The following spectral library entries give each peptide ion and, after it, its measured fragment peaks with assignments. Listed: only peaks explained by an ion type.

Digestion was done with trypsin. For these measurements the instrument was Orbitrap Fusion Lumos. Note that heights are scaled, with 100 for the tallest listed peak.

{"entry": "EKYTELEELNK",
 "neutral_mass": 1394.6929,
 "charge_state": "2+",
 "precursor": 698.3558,
 "mz": [129.102, 130.086, 136.075, 147.112, 240.134, 244.129, 258.144, 261.155, 374.240, 403.195, 421.207, 503.282, 632.317, 689.342, 745.407, 874.444, 975.500, 1138.562],
 "intensity": [100, 17, 27, 33, 35, 7, 14, 15, 8, 8, 12, 9, 8, 9, 10, 11, 20, 29],
 "annotation": ["y1-H2O+", "y1-NH3+", "immonium Y", "y1+", "b2-H2O+", "y2-NH3+", "b2+", "y2+", "y3+", "b3-H2O+", "b3+", "y4+", "y5+", "precursor-H2O++", "y6+", "y7+", "y8+", "y9+"]}
Match confidence: high

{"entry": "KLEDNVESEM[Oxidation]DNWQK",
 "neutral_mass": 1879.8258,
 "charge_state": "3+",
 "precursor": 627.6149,
 "mz": [159.091, 258.146, 275.174, 371.230, 461.252, 486.259, 575.298, 583.273, 600.299, 682.342, 690.325, 699.367, 828.412, 837.354, 989.438, 1053.435],
 "intensity": [52, 48, 25, 26, 36, 29, 43, 100, 76, 45, 47, 97, 34, 53, 45, 47],
 "annotation": ["immonium W", "y2-NH3+", "y2+", "b3+", "y3+", "b4+", "y4+", "b5-NH3+", "b5+", "b6-NH3+", "y5+", "b6+", "b7+", "y6+", "y8-CH4SO+", "y8+"]}
Match confidence: high

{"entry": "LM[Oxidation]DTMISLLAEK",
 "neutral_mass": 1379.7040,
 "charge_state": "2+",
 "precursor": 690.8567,
 "mz": [129.102, 130.086, 147.113, 197.129, 258.145, 261.127, 276.156, 347.193, 376.154, 460.275, 658.857, 660.391, 773.472, 904.512, 1005.560, 1120.589],
 "intensity": [70, 18, 46, 36, 23, 29, 24, 29, 18, 24, 20, 51, 47, 45, 30, 100],
 "annotation": ["y1-H2O+", "y1-NH3+", "y1+", "b2-CH4SO+", "y2-H2O+", "b2+", "y2+", "y3+", "b3+", "y4+", "precursor-CH4SO++", "y6+", "y7+", "y8+", "y9+", "y10+"]}
Match confidence: high